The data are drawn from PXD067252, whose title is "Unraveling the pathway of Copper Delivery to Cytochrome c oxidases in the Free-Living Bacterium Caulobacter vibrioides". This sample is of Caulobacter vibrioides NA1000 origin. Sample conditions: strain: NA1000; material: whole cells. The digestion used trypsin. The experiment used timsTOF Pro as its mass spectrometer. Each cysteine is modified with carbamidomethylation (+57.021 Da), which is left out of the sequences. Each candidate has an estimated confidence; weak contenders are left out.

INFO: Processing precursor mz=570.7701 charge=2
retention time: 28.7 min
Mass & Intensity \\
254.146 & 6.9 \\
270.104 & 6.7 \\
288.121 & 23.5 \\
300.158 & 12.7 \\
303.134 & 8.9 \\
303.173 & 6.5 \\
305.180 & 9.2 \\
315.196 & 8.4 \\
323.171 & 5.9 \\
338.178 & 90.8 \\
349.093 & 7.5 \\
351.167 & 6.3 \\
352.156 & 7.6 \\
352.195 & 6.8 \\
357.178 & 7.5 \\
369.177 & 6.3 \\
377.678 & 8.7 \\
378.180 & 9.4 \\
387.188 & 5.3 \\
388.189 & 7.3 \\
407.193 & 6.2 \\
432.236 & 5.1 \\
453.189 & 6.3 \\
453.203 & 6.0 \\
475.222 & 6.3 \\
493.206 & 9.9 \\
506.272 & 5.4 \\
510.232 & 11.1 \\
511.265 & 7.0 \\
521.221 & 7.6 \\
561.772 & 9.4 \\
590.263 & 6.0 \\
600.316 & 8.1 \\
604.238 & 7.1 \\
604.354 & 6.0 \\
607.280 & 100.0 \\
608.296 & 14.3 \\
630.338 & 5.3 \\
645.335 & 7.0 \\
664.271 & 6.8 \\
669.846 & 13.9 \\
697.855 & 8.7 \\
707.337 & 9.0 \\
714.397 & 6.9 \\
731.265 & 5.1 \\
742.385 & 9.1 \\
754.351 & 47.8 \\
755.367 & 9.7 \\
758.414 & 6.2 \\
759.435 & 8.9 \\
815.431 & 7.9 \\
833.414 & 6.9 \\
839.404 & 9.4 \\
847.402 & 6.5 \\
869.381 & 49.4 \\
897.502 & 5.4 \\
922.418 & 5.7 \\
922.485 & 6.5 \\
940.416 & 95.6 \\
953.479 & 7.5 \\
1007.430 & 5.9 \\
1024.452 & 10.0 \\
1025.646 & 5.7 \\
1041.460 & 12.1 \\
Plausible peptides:
- VTADFPGDYR: 0.99
Modifications: none | Molecular formula: C51H73N13O17 | Calculated monoisotopic mass: 1139.5247 Da | Precursor error: +0.8 ppm | Intensity explained: 59% | Cleavages seen: 8 of 9 | Protein: Chemoreceptor McpA (mcpA, Q00986) | Protein positions: 322-331 | Precursor neutral mass: 1139.526 Da
Explained peaks: 607.280: y5; 940.416: y8; 338.178: y2; 869.381: y7; 754.351: y6; 288.121: internal-TAD; 1041.460: y9; 510.232: y4; 1024.452: y9-NH3; 493.206: y4-NH3; 561.772: p-H2O++; 377.678: y6++; 254.146: b3-H2O; 369.177: b4-H2O; 453.203: y3; 590.263: y5-NH3; 922.418: y8-H2O; 387.188: b4